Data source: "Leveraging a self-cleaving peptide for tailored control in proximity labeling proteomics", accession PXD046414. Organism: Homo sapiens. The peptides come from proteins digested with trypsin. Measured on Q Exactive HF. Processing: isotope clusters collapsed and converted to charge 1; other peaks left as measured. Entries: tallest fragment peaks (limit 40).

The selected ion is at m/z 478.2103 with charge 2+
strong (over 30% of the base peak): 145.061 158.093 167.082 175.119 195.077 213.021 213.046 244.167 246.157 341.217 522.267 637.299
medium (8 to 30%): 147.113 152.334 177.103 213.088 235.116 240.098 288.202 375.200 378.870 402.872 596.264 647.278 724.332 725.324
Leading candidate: SGSSDFEAR
Conf.: very strong
Competing matches: nothing close
Mods: none | Chemical formula: C38H58N12O17 | Theoretical neutral mass: 954.4043 Da | Explained intensity: 42% | Backbone bonds with an ion: 7 of 8 | Organism: Homo sapiens | Precursor neutral mass: 954.406 Da | Stretches of unproven order: S1-G2
Fragment assignments: 175.119 y1, 246.157 y2, 375.200 y3, 522.267 y4, 637.299 y5, 724.332 y6, 145.061 b2, 158.093 y1-NH3